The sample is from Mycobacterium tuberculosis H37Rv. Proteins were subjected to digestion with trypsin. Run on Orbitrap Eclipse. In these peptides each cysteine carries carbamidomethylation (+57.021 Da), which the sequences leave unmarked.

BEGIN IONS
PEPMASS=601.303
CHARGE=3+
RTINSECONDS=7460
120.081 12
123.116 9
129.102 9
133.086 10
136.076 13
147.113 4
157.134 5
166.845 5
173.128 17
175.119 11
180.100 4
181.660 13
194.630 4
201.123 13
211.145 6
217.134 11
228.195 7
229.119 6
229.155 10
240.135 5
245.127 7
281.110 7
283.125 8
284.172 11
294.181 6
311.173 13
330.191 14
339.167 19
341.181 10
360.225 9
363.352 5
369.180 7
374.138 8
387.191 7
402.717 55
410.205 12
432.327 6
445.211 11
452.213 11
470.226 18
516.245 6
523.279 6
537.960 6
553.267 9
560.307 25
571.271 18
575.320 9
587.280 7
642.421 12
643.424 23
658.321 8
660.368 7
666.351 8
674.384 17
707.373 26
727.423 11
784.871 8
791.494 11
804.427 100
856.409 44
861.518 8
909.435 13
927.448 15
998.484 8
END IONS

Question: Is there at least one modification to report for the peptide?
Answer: None to report.

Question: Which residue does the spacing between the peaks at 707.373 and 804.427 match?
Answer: The residue matching the gap of 97.054 is proline (P), residue mass 97.053.

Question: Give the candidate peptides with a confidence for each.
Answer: TPDGVTIGDAAPFAEAAAK - 99%

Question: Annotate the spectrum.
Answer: 120.08: Imm-F, 129.10: y1-H2O, 147.11: y1, 201.12: y2-NH3, 217.13: internal PF-CO, 240.14: internal AAP, 245.13: internal PF, 360.23: y4, 369.18: internal PDGV, 387.19: internal TIGD, 402.72: y8(2+), 445.21: internal PFAE, 452.21: b5-H2O, 470.23: b5, 516.25: internal PFAEA, 553.27: b6-H2O, 560.31: y6, 571.27: b6, 587.28: internal PFAEAA, 666.35: b7-H2O, 707.37: y7, 804.43: y8, 856.41: b9, 909.44: b10-H2O, 927.45: b10, 998.48: b11

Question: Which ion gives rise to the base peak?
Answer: That peak, m/z 804.427, is y8: the last 8 residues (PFAEAAAK), charge 1+.

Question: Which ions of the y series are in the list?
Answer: y1, y4, y6, y7 and y8.

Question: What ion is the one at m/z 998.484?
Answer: That peak, m/z 998.484, is b11: the first 11 residues (TPDGVTIGDAA), charge 1+.

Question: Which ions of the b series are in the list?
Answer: b5, b6, b9, b10 and b11.